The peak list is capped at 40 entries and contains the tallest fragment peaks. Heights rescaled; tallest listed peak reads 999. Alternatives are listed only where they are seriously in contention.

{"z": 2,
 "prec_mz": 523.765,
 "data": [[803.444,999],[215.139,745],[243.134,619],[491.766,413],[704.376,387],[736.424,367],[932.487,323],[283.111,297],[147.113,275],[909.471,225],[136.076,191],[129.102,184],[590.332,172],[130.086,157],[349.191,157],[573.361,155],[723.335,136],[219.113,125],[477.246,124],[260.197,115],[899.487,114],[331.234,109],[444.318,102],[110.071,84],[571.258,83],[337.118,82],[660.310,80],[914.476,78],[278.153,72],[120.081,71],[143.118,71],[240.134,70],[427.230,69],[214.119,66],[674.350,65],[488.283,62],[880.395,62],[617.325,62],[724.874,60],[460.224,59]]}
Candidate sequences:
#1 M[Oxidation]YYELALK (0.99)
Formula: C49H75N9O14S; Calculated monoisotopic mass: 1045.5154 Da; Share of listed intensity explained: 34%; Measured neutral mass: 1045.515 Da; Order not fixed by the main ion series: none
Ion assignments:
- 129.102: y1-H2O
- 130.086: y1-NH3
- 136.076: Y immonium
- 147.113: y1
- 260.197: y2
- 283.111: a2
- 331.234: y3
- 444.318: y4
- 491.766: precursor-CH4SO^2
- 573.361: y5
- 723.335: b6-CH4SO
- 736.424: y6
- 899.487: y7

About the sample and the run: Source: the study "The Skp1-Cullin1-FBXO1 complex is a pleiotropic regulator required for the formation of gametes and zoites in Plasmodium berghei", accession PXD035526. The material is from Plasmodium berghei anka. The sample: strain: ANKA; extract: anti-HA co-immunoprecipitation.